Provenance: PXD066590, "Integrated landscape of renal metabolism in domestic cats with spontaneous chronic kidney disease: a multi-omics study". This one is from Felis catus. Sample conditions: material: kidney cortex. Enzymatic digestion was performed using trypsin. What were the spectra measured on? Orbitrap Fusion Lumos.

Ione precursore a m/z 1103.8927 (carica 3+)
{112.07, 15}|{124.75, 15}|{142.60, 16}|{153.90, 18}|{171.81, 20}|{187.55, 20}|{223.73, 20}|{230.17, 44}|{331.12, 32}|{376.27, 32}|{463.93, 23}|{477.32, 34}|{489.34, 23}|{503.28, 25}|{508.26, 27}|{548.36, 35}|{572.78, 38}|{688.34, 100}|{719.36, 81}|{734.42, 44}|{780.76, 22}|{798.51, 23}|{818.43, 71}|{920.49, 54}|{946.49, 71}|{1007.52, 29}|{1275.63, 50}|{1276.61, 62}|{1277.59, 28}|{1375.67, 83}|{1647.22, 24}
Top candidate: (+229.16)-C(+57.02)ISEVQSENVVLGQYVGNPSGEGEATK(+229.16), probability 0.99
Molecular formula: C135[13C]8H231N35[15N]2O50S; Backbone bonds with an ion: 13 of 26; Protein match: Glucose-6-phosphate 1-dehydrogenase (G6PD, A0ABI7VT67); Location: 334-360; Protein's organism: Felis catus; Stretches of unproven order: C1-I2, S3-E4, S7-N9, V11-V16, G17-P19, G21-E22, G23-E24
Peak identities: cleaved tag = 230.17 | internal SEN = 331.12 | y1 = 376.27 | y2 = 477.32 | b2 = 503.28 | y3 = 548.36 | b4 = 719.36 | y5 = 734.42 | b5 = 818.43 | y7 = 920.49 | b6 = 946.49 | y8 = 1007.52 | y11 = 1275.63 | b9 = 1276.61 | b10 = 1375.67